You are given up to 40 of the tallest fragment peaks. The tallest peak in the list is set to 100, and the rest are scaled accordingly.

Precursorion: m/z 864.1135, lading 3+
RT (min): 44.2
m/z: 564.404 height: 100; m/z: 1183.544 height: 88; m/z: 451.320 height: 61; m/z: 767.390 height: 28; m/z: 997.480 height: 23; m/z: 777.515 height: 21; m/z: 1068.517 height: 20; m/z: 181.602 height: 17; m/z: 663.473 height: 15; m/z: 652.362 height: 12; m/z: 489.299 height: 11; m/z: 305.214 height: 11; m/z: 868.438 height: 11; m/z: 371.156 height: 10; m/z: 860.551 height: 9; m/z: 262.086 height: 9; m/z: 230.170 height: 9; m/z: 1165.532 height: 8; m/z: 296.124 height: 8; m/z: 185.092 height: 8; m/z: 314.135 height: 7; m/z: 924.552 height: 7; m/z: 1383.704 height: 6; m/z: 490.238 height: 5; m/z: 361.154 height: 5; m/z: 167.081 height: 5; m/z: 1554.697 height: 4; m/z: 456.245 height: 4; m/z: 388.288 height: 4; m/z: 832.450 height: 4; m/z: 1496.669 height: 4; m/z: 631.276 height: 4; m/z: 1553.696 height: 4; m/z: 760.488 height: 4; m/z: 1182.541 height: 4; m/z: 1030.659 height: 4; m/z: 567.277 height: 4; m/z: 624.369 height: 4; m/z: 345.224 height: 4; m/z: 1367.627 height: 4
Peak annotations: 564.40 y2; 1183.54 b8; 451.32 y1; 767.39 b4; 997.48 b6; 777.52 y4; 1068.52 b7; 663.47 y3; 652.36 b3; 489.30 b2; 305.21 tag ion; 868.44 b5; 371.16 int(ADPS); 860.55 y5-CH4SO; 262.09 int(M[+15.9949]N); 1165.53 b8-H2O; 296.12 int(PSE-H2O); 185.09 int(PS); 314.14 int(PSE); 924.55 y5; 361.15 int(M[+15.9949]NV); 167.08 int(PS-H2O); 1554.70 b12 13C; 1496.67 b11; 631.28 int(PSEGLM[+15.9949]); 1553.70 b12; 760.49 y4-NH3; 1030.66 y7-CH4SO; 624.37 a3; 1367.63 b10
Possible identities:
1. [+304.2071]-PSYDTEADPSEGLM[+15.9949]NVLK[+304.2071] | 0.99
Modified residues: a TMTpro tag on the N-terminus, oxidation on M14 and a TMTpro tag on K18
Molecular formula: C100[13C]14H182N22[15N]4O39S
Precursor mass error: +2.2 ppm
Intensity explained: 89%
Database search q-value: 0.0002
Measured neutral mass: 2589.319 Da

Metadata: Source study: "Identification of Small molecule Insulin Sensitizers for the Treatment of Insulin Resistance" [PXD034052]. The sample was obtained from Mus musculus. Sample details: multiplex: pooled TMTpro-16plex channels of mixed experimental conditions. Enzyme used for proteolysis: trypsin. The fragmentation method was HCD, and the measurements were made on Orbitrap Eclipse.